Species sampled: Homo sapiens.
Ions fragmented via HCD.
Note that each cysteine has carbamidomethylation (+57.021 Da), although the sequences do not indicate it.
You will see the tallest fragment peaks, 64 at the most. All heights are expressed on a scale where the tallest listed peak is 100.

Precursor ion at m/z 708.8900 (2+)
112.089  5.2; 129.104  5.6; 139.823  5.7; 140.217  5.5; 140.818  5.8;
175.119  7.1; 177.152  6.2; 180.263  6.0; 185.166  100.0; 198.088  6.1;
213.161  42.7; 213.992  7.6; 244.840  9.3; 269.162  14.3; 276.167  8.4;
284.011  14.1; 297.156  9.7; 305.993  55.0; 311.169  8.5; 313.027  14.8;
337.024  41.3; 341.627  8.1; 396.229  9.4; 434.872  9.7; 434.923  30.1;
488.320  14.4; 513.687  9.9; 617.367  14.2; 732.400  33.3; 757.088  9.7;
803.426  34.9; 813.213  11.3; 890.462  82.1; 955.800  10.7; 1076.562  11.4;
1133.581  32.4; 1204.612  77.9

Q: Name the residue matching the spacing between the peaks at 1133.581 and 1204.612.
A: The gap comes to 71.031. The residue that fits is alanine (A), residue mass 71.037.

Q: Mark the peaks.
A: y1 +R at 175.12 | y2 +T at 276.17 | y4 +LV at 488.32 | y5 +E at 617.37 | y6 +D at 732.40 | y7 +A at 803.43 | y8 +S at 890.46 | y10 +SV at 1076.56 | y11 +G at 1133.58 | y12 +A at 1204.61 | b2 +VI at 213.16 | a2 at 185.17 | imm(R-NH3) at 112.09

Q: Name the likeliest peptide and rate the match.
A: VIAGSVSADELVTR (prob. 99%)

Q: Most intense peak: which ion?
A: The peak at m/z 185.166 is the ion a2, which here means the first 2 residues (VI), charge 1+, minus CO.